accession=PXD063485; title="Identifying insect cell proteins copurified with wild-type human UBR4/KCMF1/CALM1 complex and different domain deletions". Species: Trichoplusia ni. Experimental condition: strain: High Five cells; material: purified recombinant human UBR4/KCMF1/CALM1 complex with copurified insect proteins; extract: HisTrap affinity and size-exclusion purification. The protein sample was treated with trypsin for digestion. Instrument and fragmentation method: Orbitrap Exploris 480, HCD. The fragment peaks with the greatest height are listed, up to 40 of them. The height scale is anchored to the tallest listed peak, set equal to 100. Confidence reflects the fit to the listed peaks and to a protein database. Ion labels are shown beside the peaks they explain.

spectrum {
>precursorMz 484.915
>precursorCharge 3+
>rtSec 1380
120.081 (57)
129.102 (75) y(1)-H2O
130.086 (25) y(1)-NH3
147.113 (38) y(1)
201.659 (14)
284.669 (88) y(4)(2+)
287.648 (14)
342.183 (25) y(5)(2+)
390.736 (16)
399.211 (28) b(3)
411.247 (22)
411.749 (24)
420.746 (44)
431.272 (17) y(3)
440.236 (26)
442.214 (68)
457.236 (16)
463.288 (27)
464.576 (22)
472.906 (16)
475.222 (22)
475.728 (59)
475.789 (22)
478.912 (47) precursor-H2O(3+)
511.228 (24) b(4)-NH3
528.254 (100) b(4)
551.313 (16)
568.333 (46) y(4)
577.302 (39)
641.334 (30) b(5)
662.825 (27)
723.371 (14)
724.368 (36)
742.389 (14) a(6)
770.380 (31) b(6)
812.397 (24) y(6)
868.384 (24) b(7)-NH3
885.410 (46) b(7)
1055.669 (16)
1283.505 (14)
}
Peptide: (carb)-ARQELEDHRQK - leaning, 80%; something unlisted - doubtful, 20%